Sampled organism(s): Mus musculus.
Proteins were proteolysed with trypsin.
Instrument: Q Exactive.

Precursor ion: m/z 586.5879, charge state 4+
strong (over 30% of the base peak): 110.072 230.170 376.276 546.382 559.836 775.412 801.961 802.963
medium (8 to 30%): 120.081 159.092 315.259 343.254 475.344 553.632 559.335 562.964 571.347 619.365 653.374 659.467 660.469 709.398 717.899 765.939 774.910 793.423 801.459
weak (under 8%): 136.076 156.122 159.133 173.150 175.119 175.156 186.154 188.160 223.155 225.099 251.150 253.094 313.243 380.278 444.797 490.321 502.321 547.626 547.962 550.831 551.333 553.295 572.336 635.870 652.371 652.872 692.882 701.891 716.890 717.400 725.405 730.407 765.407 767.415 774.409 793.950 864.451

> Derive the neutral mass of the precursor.
2342.322 Da, obtained as 4 × (m/z − 1.00728).

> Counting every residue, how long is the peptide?
14 residues long.

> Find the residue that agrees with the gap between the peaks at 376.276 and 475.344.
The spacing of 99.068 matches valine (V), whose residue mass is 99.068.

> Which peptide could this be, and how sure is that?
(tmt)-K(tmt)SLTNDWEDHLAVK(tmt)
Match probability: 99%
Not ruled out: none close

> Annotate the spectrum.
110.072: Imm-H, 159.092: Imm-W, 230.170: tag ion, 376.276: y1, 444.797: b4(2+), 475.344: y2, 546.382: y3, 559.335: b6(2+), 652.371: b7(2+), 659.467: y4, 716.890: b8(2+), 765.407: b9-H2O(2+), 774.409: b9(2+)

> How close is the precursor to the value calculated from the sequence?
The computed m/z is 586.5873; the error is therefore +0.9 ppm.

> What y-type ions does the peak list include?
y1, y2, y3 and y4.

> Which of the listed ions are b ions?
b4, b6, b7, b8 and b9.